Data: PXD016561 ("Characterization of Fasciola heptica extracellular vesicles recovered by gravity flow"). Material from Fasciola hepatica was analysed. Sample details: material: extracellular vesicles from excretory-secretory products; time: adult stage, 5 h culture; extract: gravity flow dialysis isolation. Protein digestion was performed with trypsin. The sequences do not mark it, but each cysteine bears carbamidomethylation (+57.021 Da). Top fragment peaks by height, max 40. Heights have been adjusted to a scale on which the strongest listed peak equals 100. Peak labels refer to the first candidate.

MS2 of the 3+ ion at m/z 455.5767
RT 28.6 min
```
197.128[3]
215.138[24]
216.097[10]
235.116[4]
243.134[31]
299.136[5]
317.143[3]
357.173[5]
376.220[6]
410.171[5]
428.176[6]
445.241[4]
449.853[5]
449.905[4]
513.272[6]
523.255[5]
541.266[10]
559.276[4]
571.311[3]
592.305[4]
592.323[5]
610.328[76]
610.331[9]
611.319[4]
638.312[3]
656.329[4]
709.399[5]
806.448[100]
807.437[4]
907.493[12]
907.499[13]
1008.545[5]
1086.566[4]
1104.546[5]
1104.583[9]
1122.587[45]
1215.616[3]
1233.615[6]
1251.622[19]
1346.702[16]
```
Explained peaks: 376.22 y4 | 513.27 y5 +H | 610.33 y6 +P | 709.40 y7 +V | 806.45 y8 +P | 907.50 y9 +T | 1008.55 y10 +T | 1122.59 y11 +N | 1251.62 y12 +E | 243.13 b2 +IE | 357.17 b3 +N | 559.28 b5 +TT | 656.33 b6 +P | 592.32 y6-18 | 445.24 y9-18^2 | 1104.58 y11-18 | 1233.62 y12-18 | 541.27 b5-18 | 638.31 b6-18 | 215.14 a2 | 449.91 precursor-17^3 | 197.13 internal PV | 216.10 internal NT | 299.14 internal NTT-18 | 317.14 internal NTT
Best candidate: IENTTPVPHGATK
Estimated confidence: high
Lower-ranked matches: none in contention
Modifications: none
Chemical formula: C59H97N17O20
Share of listed intensity explained: 68%
Cleavages seen: 9 of 12
Source protein: Tubulin polymerization-promoting protein (D915_006991, A0A4E0RWK2)
Position in protein: 90-102
Observed mass: 1363.708 Da
Residues whose order the peaks leave open: G10-K13